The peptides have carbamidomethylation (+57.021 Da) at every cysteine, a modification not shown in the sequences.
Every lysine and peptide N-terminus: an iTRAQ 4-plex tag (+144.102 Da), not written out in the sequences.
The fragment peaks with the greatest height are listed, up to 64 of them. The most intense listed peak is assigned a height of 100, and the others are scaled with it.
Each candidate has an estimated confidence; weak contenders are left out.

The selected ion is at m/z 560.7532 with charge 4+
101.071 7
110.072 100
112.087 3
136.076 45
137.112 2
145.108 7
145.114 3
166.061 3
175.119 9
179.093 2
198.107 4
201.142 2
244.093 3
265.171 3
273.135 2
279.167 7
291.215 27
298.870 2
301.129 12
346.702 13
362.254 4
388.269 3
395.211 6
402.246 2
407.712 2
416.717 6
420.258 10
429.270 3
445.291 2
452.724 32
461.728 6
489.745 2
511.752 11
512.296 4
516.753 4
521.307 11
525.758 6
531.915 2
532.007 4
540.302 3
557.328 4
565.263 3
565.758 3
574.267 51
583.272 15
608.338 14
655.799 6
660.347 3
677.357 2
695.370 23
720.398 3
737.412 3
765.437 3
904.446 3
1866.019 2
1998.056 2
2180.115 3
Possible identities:
1) RQQYS(ph)DQDYHSSTEK: 0.99
Modified residues: phosphorylation on S5; Chemical formula: C85[13C]6H139N26[15N]2O36P; Theoretical neutral mass: 2238.9786 Da; Share of listed intensity explained: 76%; Species: Mus musculus; Observed mass: 2238.984 Da; Residues whose order the peaks leave open: R1-Q2, S5-Y9
Peak assignments:
101.071 7 immonium Q
110.072 100 immonium H
112.087 3 immonium R-NH3
136.076 45 immonium Y
137.112 2 n/a
145.108 7 whole tag
145.114 3 n/a
166.061 3 n/a
175.119 9 n/a
179.093 2 n/a
198.107 4 n/a
201.142 2 n/a
244.093 3 int DQ
265.171 3 n/a
273.135 2 int YH-CO
279.167 7 b3²⁺
291.215 27 y1
298.870 2 n/a
301.129 12 int YH
346.702 13 n/a
362.254 4 n/a
388.269 3 n/a
395.211 6 b5-H3PO4²⁺
402.246 2 y2-H2O
407.712 2 y6-H2O²⁺
416.717 6 y6²⁺
420.258 10 y2
429.270 3 b2
445.291 2 n/a
452.724 32 b6-H3PO4²⁺
461.728 6 n/a
489.745 2 n/a
511.752 11 n/a
512.296 4 n/a
516.753 4 b7-H3PO4²⁺
521.307 11 y3
525.758 6 n/a
531.915 2 n/a
532.007 4 n/a
540.302 3 b3-NH3
557.328 4 b3
565.263 3 n/a
565.758 3 n/a
574.267 51 b8-H3PO4²⁺
583.272 15 n/a
608.338 14 y4
655.799 6 b9-H3PO4²⁺
660.347 3 n/a
677.357 2 y5-H2O
695.370 23 y5
720.398 3 b4
737.412 3 n/a
765.437 3 n/a
904.446 3 b6-H3PO4
1866.019 2 n/a
1998.056 2 n/a
2180.115 3 n/a

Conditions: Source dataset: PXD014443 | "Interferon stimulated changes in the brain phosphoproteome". Taxon: Mus musculus. Experimental condition: material: primary astrocytes; extract: singly phosphorylated peptides; fraction: 2. Protease used: trypsin. Spectrometer: Q Exactive.